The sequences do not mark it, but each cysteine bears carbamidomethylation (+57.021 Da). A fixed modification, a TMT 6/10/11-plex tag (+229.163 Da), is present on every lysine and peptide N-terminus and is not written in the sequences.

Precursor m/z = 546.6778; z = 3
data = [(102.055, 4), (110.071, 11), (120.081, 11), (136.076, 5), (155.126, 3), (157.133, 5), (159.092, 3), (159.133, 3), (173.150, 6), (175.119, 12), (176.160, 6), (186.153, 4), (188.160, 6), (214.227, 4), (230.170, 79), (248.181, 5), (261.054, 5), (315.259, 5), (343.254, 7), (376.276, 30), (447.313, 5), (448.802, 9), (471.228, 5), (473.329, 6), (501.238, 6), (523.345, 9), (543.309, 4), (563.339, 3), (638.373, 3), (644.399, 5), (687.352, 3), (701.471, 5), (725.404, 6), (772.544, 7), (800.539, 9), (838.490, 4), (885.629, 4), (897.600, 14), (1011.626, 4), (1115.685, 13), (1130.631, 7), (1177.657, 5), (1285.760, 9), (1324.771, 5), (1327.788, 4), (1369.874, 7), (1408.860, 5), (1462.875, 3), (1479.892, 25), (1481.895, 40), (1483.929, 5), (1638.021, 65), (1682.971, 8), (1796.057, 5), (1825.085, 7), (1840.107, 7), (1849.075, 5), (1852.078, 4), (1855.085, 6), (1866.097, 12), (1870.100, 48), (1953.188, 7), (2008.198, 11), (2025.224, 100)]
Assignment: NKVISDFK (0.90)
PTMs: only the fixed ones; Explained intensity: 34%; Bond coverage: 6 of 7; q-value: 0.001; Organism: Homo sapiens; Measured neutral mass: 1637.012 Da
Assignments: 120.08 [imm F], 230.17 [tag ion], 376.28 [y(1)], 448.80 [b(4)-NH3 2+], 523.35 [y(2)], 638.37 [y(3)], 701.47 [b(2)], 725.40 [y(4)], 772.54 [a(3)], 800.54 [b(3)], 838.49 [y(5)], 1115.69 [b(6)], 1638.02 [prec]

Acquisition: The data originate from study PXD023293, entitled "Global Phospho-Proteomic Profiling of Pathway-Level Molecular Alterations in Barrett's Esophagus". Origin (species): Homo sapiens. Conditions of this sample: material: esophageal biopsy; multiplexed: Barrett's esophagus, paired adjacent normal and non-Barrett's control biopsies. The enzyme used for digestion was trypsin. The mass spectrometer was Q Exactive HF-X. The software merged each recognised isotope cluster into one peak at charge 1.